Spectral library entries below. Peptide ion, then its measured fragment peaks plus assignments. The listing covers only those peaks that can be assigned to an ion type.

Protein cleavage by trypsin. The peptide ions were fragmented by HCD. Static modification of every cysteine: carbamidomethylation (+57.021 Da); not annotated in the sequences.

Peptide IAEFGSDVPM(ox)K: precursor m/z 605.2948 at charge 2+
84.045: 8 (imm(E-H2O))
84.081: 9 (imm(K-NH3))
86.097: 100 (imm(L/I))
102.055: 11 (imm(E))
120.081: 17 (imm(F))
129.102: 11 (y1-H2O)
130.086: 5 (y1-NH3)
147.113: 9 (y1)
157.134: 39 (a2)
173.092: 6 (AE-CO internal)
185.128: 44 (b2)
197.129: 2 (VP internal)
201.087: 10 (AE internal)
205.097: 2 (FG internal)
230.150: 4 (y2-CH4SO)
242.076: 3 (GSD-H2O internal)
245.095: 16 (PM(ox) internal)
260.087: 3 (GSD internal)
294.148: 7 (y2)
314.171: 7 (b3)
327.202: 37 (y3-CH4SO)
348.155: 2 (AEF internal)
373.189: 3 (y3-H2O)
391.201: 56 (y3)
407.156: 3 (FGSD internal)
426.271: 5 (y4-CH4SO)
490.269: 6 (y4)
628.333: 2 (y6-CH4SO)
685.353: 5 (y7-CH4SO)
749.349: 5 (y7)
832.419: 4 (y8-CH4SO)
896.410: 2 (y8)
Est. probability: 99%